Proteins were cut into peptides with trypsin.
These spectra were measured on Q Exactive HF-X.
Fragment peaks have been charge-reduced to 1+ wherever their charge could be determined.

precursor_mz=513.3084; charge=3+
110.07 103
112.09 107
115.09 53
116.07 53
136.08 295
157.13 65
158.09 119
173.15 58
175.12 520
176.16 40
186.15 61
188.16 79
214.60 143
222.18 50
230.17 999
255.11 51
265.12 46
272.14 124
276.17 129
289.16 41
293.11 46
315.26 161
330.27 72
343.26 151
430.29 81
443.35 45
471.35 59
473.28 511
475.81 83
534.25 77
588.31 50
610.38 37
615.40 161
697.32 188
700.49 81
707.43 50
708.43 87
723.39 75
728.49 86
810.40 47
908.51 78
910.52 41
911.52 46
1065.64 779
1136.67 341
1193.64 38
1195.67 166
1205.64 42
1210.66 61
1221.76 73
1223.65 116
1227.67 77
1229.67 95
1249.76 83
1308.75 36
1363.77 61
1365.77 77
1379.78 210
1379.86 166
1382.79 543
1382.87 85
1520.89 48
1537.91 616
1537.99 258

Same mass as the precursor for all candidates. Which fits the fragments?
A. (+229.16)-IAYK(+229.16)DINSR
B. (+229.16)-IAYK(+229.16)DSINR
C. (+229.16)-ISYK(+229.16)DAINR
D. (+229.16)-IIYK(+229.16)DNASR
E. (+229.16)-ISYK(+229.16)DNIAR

C, namely (+229.16)-ISYK(+229.16)DAINR. Ion types: b and y; matched: 3 for A, 6 for B, 11 for C, 3 for D and 8 for E.

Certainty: 99%
Peak annotations: 112.09 is immonium R-NH3, 136.08 is immonium Y, 158.09 is y1-NH3, 175.12 is y1, 230.17 is cleaved tag, 272.14 is y2-NH3, 289.16 is y2, 315.26 is a1, 343.26 is b1, 430.29 is b2, 473.28 is y4, 475.81 is b4^2+, 588.31 is y5, 723.39 is SYK(+229.16)D internal, 1065.64 is b5, 1136.67 is b6, 1195.67 is y8, 1221.76 is a7, 1249.76 is b7, 1537.91 is precursor